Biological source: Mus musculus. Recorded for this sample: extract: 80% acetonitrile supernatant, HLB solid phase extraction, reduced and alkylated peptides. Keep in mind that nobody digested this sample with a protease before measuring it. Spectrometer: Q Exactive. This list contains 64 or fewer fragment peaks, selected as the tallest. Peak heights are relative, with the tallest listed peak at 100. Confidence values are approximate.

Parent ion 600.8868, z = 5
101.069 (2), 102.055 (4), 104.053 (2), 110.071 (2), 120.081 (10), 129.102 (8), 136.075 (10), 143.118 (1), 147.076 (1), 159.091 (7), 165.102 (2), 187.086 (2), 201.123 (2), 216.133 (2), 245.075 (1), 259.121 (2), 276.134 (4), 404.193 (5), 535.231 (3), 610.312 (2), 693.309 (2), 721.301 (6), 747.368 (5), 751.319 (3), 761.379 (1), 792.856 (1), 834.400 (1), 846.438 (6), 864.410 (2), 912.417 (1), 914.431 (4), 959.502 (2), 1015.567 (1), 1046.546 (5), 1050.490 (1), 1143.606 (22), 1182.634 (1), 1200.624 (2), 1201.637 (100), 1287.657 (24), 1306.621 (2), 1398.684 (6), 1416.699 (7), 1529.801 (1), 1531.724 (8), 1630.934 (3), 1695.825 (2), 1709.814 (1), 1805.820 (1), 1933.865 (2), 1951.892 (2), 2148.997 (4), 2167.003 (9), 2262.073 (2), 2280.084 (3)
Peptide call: FQQMWISKQEYDESGPSIVHRKC(cam)F, probability 99%
Theoretical neutral mass: 2999.4058 Da
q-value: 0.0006
Residues the ladder does not order: F1-Q2, S7-K8, S17-I18, R21-F24
Fragment matches: 1287.657 y11, 1143.606 y9, 120.081 Imm-F, 136.075 Imm-Y, 2167.003 y18, 1531.724 y13, 1416.699 y12, 159.091 Imm-W, 1398.684 y12-H2O, 846.438 y6, 721.301 b5, 1046.546 y8, 747.368 y5, 404.193 b3, 2148.997 y18-H2O, 276.134 b2, 102.055 Imm-E, 535.231 b4, 2280.084 y19, 1933.865 y16-H2O, 1951.892 y16, 1306.621 b10, 110.071 Imm-H, 216.133 int(SK), 2262.073 y19-H2O, 101.069 Imm-Q, 104.053 Imm-M, 610.312 y4, 1200.624 y10, 201.123 int(IS), 245.075 int(DE), 834.400 b6, 1805.820 y15-H2O, 792.856 b12²⁺, 912.417 y15²⁺